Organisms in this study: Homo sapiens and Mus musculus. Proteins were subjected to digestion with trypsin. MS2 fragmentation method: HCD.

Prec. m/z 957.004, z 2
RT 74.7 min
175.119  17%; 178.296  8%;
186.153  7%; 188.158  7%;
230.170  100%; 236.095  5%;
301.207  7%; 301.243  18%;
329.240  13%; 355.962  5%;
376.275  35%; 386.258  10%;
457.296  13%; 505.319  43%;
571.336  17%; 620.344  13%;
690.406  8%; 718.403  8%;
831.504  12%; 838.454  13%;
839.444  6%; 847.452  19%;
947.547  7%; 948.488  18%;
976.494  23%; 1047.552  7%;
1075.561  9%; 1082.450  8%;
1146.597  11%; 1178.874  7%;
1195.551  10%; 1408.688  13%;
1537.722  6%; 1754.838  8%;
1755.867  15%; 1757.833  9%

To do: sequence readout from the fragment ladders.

The precursor at m/z 957.004 with charge 2+ has a neutral mass of 1911.993 Da.

Stepping through the y ions from the C-terminus, beginning from water plus a proton (19.018):
y1 376.275: +357.257 = K(+229.16)
y2 505.319: +129.044 = E
y3 620.344: +115.025 = D
y5 838.454: +218.110 = a gap, perhaps A + F
Last y ion to whole peptide (MH+): 1074.55 = a stretch of undetermined residues

b fragments, read from the N-terminus, starting with one proton (1.007):
b1 329.240: +328.233 = V with the terminal +229.16
b2 386.258: +57.018 = G
b3 457.296: +71.038 = A
b4 571.336: +114.040 = N
b5 718.403: +147.067 = F
b6 847.452: +129.049 = E
b7 976.494: +129.042 = E
b8 1075.561: +99.067 = V
b9 1146.597: +71.036 = A
b11 1408.688: +262.091 = a gap, perhaps D + F, or M + M
b12 1537.722: +129.034 = E
Whole peptide (MH+, less water) minus the last b ion: 357.27 = K(+229.16)

Joining the ladders at b 1146.597 and y 620.344: 147.07 = F

The sequence assigned to this spectrum is [TMT6plex]-VGANFEEVAFDEK[TMT6plex], and its computed mass is 1911.998 Da.

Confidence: confident, 99%
Annotation: whole tag 230.170, y2 505.319, y1 376.275, b7 976.494, b6 847.452, a1 301.243, prec-NH3++ 948.488, b4 571.336, y5 838.454, b1 329.240, y3 620.344, b3 457.296, b11 1408.688, b9 1146.597, b2 386.258, b8 1075.561, b5 718.403, b12 1537.722